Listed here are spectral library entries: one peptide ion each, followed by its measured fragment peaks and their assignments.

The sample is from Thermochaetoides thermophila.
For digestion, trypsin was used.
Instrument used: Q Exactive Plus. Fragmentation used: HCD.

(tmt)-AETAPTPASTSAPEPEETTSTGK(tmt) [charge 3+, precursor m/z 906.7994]
800.4363 100.0 "b6"
602.3358 55.5 "b4"
1178.6111 50.4 "y9"
1404.7076 44.3 "y11"
621.3777 30.6 "y4"
823.4744 27.5 "y6"
227.1028 27.2 "int PE"
722.4264 25.1 "y5"
589.8094 21.8 "y9²⁺"
534.3458 21.0 "y3"
433.2973 19.9 "y2"
952.5159 18.4 "y7"
230.1703 18.4 "intact tag"
968.5261 18.4 "b8"
199.1078 17.6 "int PT"
356.1455 16.3 "int EPE"
1314.6743 15.1 "b12"
782.4276 14.6 "b6-H2O"
169.0973 14.1 "int AP"
531.2968 11.8 "b3"
376.2762 11.0 "y1"
173.4659 10.8
238.1188 10.7 "int PAS-H2O"
1243.6376 10.6 "b11"
256.1293 9.8 "int PAS"
772.4416 9.7 "a6"
449.2477 8.9
756.4100 8.5
484.7665 8.5
1055.5613 7.0 "b9"
799.4344 6.9
699.3900 6.8 "b5"
141.1023 6.5 "int AP-CO"
440.2430 6.4
171.0767 6.4
1225.6316 6.0 "b11-H2O"
321.1562 6.0
1081.5583 5.9 "y8"
574.3407 5.6 "a4"
457.1940 5.4 "int PEET"
Confidence in the match: high, 99%

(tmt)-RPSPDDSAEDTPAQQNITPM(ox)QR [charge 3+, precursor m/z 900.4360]
650.3051 100.0 "b10²⁺"
1299.6066 40.6 "b10"
449.2356 39.3 "b6²⁺"
547.2661 34.2 "y4"
483.2678 32.3 "y4-CH4SO"
700.8293 29.8 "b11²⁺"
648.3145 27.9 "y5"
939.5021 26.9 "y8-CH4SO"
811.4437 26.3 "y7-CH4SO"
1235.6499 23.1 "y11-CH4SO"
391.7218 21.7 "b5²⁺"
897.4634 20.2 "b6"
584.3179 20.1 "y5-CH4SO"
875.4406 18.2 "y7"
173.4668 17.7
1003.5000 17.0 "y8"
691.8240 16.1 "b11-H2O²⁺"
678.8191 15.8
592.7919 15.0 "b9²⁺"
1400.6514 15.0 "b11"
782.4379 14.4 "b5"
761.3992 13.8 "y6"
1067.5583 13.2 "y9-CH4SO"
386.2715 12.9 "b1"
848.9027 12.2 "b14²⁺"
969.9545 12.2 "b16²⁺"
175.1188 11.9 "y1"
784.8741 11.1 "b13²⁺"
697.3992 10.9 "y6-CH4SO"
297.1560 10.8 "int PAQ"
1138.5983 10.8 "y10-CH4SO"
230.1701 9.7 "intact tag"
679.3293 9.1
1383.6385 9.0
528.2695 9.0 "b8²⁺"
922.4752 8.6
578.7955 8.5
793.3903 8.5
1050.5381 8.3
912.9310 8.1 "b15²⁺"
Confidence in the match: high, 99%